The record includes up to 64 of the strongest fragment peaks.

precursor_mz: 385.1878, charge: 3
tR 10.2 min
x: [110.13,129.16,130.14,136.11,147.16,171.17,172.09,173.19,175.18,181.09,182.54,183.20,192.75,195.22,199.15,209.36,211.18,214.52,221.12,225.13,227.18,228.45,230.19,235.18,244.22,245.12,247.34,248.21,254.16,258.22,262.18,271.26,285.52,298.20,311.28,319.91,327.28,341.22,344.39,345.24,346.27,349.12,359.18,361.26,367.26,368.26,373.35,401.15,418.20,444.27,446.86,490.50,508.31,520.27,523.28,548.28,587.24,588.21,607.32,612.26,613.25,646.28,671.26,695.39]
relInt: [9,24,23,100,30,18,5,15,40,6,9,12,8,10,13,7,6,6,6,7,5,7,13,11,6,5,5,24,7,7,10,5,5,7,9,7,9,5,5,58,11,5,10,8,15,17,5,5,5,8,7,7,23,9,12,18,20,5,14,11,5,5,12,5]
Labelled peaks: 129.16 [y1-H2O], 136.11 [Imm-Y], 147.16 [y1], 173.19 [y3²⁺], 230.19 [y2-H2O], 248.21 [y2], 258.22 [b4²⁺], 262.18 [b2], 327.28 [y3-H2O], 345.24 [y3], 418.20 [b3], 446.86 [y7²⁺], 508.31 [y4], 520.27 [y8²⁺], 646.28 [b5]
ID: NM[+15.9949]RPMYPTK
Probability correct: 99%
Modified residues: oxidation on M2 | Formula: C49H80N14O14S2 | Calculated monoisotopic mass: 1152.5420 Da | Precursor error: -0.4 ppm | Backbone bonds with an ion: 8 of 8 | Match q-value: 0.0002 | From protein: Ectonucleotide pyrophosphatase/phosphodiesterase family member 1 (Enpp1, P06802) | Protein's organism: Mus musculus | Observed mass: 1152.542 Da

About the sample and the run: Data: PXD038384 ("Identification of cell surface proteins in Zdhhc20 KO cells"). organism=Mus musculus. Experimental condition: material: pancreatic cancer cells; genotype: wild type (parental); extract: cell surface biotinylation enrichment. Proteolysis: trypsin. Instrument and fragmentation method: Orbitrap Fusion Lumos, HCD. Fragment masses are of low resolution, good to about 0.5 m/z.